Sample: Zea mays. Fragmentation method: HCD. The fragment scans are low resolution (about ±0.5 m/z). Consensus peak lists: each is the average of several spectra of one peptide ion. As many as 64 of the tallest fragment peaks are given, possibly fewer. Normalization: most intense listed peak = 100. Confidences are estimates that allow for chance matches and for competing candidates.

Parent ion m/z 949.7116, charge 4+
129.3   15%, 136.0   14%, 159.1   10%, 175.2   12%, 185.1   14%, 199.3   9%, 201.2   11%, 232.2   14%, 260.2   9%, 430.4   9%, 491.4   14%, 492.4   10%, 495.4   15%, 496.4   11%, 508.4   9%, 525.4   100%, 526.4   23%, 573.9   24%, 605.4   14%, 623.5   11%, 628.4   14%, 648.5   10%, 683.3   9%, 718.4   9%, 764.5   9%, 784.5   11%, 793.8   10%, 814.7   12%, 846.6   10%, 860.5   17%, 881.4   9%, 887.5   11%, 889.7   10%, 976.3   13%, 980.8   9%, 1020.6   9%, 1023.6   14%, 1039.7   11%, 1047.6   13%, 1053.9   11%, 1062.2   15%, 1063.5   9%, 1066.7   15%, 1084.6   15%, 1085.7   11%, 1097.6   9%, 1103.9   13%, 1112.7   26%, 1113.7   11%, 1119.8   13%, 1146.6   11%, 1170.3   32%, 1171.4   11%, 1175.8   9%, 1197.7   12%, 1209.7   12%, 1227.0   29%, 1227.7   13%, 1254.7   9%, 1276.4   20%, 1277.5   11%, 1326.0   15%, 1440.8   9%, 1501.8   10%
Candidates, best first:
1) C[Carbamidomethyl]VSEEIQSNVVVLTDYSIMYESHPYSHPTIAVK, probability 0.99
PTMs: carbamidomethylation on C1; Chemical formula: C168H259N41O55S2; Share of listed intensity explained: 39%; Cleavages seen: 17 of 32; Residues whose order the peaks leave open: C1-V2, S3-E5, S8-N9, S17-M19, Y20-H23, Y25-H27, P28-T29, I30-K33
Peak annotations:
129.3   15% y1-H2O, 136.0   14% imm(Y), 159.1   10% unknown, 175.2   12% unknown, 185.1   14% unknown, 199.3   9% unknown, 201.2   11% unknown, 232.2   14% a2, 260.2   9% b2, 430.4   9% y4, 491.4   14% unknown, 492.4   10% unknown, 495.4   15% unknown, 496.4   11% unknown, 508.4   9% y9++, 525.4   100% unknown, 526.4   23% unknown, 573.9   24% unknown, 605.4   14% b5, 623.5   11% unknown, 628.4   14% y6, 648.5   10% unknown, 683.3   9% unknown, 718.4   9% b6, 764.5   9% unknown, 784.5   11% unknown, 793.8   10% unknown, 814.7   12% unknown, 846.6   10% b7, 860.5   17% unknown, 881.4   9% unknown, 887.5   11% unknown, 889.7   10% unknown, 976.3   13% unknown, 980.8   9% y17++, 1020.6   9% unknown, 1023.6   14% unknown, 1039.7   11% unknown, 1047.6   13% b9, 1053.9   11% unknown, 1062.2   15% y18++, 1063.5   9% unknown, 1066.7   15% unknown, 1084.6   15% b19++, 1085.7   11% unknown, 1097.6   9% unknown, 1103.9   13% unknown, 1112.7   26% y10, 1113.7   11% y10 isotope, 1119.8   13% y19++, 1146.6   11% b10, 1170.3   32% y20++, 1171.4   11% unknown, 1175.8   9% unknown, 1197.7   12% unknown, 1209.7   12% unknown, 1227.0   29% y21++, 1227.7   13% b11-H2O, 1254.7   9% unknown, 1276.4   20% y22++, 1277.5   11% unknown, 1326.0   15% y23++, 1440.8   9% b13-NH3, 1501.8   10% unknown